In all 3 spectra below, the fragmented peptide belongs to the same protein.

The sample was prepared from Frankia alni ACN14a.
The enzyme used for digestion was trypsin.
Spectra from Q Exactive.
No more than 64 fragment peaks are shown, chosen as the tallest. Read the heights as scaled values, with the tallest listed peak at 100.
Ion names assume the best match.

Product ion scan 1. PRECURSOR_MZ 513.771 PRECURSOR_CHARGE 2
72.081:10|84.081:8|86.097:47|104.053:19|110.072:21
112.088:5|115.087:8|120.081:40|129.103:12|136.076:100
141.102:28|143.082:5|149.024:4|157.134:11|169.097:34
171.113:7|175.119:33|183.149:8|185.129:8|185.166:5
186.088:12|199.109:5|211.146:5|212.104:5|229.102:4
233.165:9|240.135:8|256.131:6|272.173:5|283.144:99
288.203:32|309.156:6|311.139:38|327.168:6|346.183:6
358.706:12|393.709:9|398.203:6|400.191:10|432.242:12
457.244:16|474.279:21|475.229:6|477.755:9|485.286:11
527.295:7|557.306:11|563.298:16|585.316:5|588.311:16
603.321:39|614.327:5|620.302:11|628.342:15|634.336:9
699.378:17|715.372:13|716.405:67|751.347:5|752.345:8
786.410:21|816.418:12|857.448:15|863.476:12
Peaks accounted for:
- y_4, 474.279
- y_5 +E, 603.321
- y_6 +L, 716.405
- y_6++, 358.706
- y_7 +F, 863.476
- y_7++, 432.242
- b_2 +YF, 311.139
- y_1-H2O, 129.103
- y_5-H2O, 585.316
- y_6-NH3, 699.378
- a_2, 283.144
- K-NH3 immonium, 84.081
- L/I immonium, 86.097
- R-NH3 immonium, 112.088
- F immonium, 120.081
- Y immonium, 136.076
Potential peptides:
1. YFLENGRK	secure, 99%

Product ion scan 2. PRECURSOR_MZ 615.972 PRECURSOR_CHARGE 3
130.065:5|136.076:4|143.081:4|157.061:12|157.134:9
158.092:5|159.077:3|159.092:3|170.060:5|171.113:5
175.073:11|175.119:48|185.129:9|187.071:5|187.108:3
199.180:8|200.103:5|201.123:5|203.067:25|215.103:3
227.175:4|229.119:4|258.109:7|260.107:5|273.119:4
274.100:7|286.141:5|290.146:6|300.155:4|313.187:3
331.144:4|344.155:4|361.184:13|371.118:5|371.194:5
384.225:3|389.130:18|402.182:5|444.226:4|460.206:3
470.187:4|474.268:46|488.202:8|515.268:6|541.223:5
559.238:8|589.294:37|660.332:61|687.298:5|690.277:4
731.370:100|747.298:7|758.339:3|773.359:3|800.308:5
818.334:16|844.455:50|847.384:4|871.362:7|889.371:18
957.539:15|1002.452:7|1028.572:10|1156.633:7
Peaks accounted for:
- y_1 +R, 175.119
- y_2 +D, 290.146
- y_3 +A, 361.184
- y_4 +L, 474.268
- y_5 +D, 589.294
- y_6 +A, 660.332
- y_7 +A, 731.370
- y_8 +I, 844.455
- y_9 +L, 957.539
- y_10 +A, 1028.572
- y_12 +GA, 1156.633
- b_2 +SD, 203.067
- b_3 +A, 274.100
- b_4 +D, 389.130
- b_5 +V, 488.202
- b_6 +A, 559.238
- b_7 +M, 690.277
- b_8 +G, 747.298
- b_9 +A, 818.334
- b_10 +A, 889.371
- b_11 +L, 1002.452
- y_1-NH3, 158.092
- y_2-NH3, 273.119
- y_3-NH3, 344.155
- b_4-H2O, 371.118
- b_5-H2O, 470.187
- b_6-H2O, 541.223
- b_10-H2O, 871.362
- a_2, 175.073
- a_5, 460.206
- internal AA, 143.081
- internal AL-CO, 157.134
- internal DA-CO, 159.077
- internal VA, 171.113
- internal AL, 185.129
- internal DA, 187.071
- internal DV-CO, 187.108
- internal LI-CO, 199.180
- internal GAA, 200.103
- internal DL-CO, 201.123
- internal DV, 215.103
- internal LI, 227.175
- internal DL, 229.119
- internal AAD, 258.109
- internal AMG, 260.107
- internal ADV, 286.141
- internal ADL, 300.155
- internal GAAL, 313.187
- internal AMGA, 331.144
- internal IAAD, 371.194
Potential peptides:
1. SDADVAMGAALIAADLADR	secure, 99%

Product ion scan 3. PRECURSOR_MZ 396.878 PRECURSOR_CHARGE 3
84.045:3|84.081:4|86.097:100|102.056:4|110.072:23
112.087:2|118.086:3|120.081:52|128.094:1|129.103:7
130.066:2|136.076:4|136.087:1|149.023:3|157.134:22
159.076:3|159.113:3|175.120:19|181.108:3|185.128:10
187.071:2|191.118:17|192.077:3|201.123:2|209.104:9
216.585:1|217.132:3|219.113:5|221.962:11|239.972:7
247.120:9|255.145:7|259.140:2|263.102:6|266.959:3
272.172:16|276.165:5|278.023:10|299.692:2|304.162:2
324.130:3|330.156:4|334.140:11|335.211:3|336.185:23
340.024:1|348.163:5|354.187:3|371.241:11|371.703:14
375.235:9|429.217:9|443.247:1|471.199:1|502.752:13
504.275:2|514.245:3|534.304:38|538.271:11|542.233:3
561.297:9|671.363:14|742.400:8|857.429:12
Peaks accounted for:
- y_1 +R, 175.120
- y_2 +P, 272.172
- y_3 +V, 371.241
- y_4 +Y, 534.304
- y_5 +H, 671.363
- y_5++, 336.185
- y_6 +A, 742.400
- y_6++, 371.703
- y_7 +D, 857.429
- y_7++, 429.217
- y_8++ +F, 502.752
- y_9++ +A, 538.271
- b_2 +IA, 185.128
- y_2-NH3, 255.145
- y_4-NH3++, 259.140
- a_2, 157.134
- internal DA-CO, 159.076
- internal AH-CO, 181.108
- internal DA, 187.071
- internal AF-CO, 191.118
- internal AH, 209.104
- internal AF, 219.113
- internal FD, 263.102
- internal DAH, 324.130
- internal AFD, 334.140
- internal FDAH, 471.199
- L/I immonium, 86.097
- H immonium, 110.072
- R-NH3 immonium, 112.087
- F immonium, 120.081
- Y immonium, 136.076
Potential peptides:
1. IAFDAHYVPR	secure, 99%

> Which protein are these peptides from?
PBP domain-containing protein (FRAAL4947, Q0RG01).

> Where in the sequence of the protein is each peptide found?
SDADVAMGAALIAADLADR (359-377), YFLENGRK (849-856), IAFDAHYVPR (857-866).

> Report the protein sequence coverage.
Of the 890 residues in the protein, the peptides cover 37, or 4%.